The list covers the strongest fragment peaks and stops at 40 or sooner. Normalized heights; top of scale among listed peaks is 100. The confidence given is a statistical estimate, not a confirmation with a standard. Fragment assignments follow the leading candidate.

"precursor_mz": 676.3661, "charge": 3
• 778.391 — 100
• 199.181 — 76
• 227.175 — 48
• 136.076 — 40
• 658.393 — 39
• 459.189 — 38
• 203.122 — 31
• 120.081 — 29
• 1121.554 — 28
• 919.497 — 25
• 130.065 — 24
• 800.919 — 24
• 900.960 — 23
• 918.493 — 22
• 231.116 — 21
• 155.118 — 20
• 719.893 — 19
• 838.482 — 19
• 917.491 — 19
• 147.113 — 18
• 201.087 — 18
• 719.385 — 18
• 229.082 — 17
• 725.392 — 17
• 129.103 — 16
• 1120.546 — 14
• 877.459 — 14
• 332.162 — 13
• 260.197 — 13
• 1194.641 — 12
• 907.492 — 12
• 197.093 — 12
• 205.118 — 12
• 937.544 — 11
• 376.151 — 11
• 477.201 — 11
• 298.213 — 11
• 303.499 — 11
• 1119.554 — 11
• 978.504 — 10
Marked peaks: 147.11 (y1), 260.20 (y2), 725.39 (y7), 838.48 (y8), 937.54 (y9), 1194.64 (y11), 719.39 (y14++), 800.92 (y15++), 900.96 (y17++), 227.18 (b2), 298.21 (b3), 129.10 (y1-H2O), 199.18 (a2), 136.08 (immonium Y)
Sequence: LLAEYGSVEQVLAHAGEIK
Confidence: very high, 99%
Chemical formula: C91H147N23O29
Backbone bonds with an ion: 10 of 18
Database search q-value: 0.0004
Order taken from the database: G6-V8, E9-Q10, A13-E17

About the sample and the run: In terms of species, the sample is from Cohnella sp. Experimental condition: strain: 56 VKM B-36720; genome: JAZDQE000000000; material: culture supernatant (secretome); extract: in-gel tryptic digest. The protease used was trypsin. Fragmentation by HCD; spectra measured on Q Exactive HF.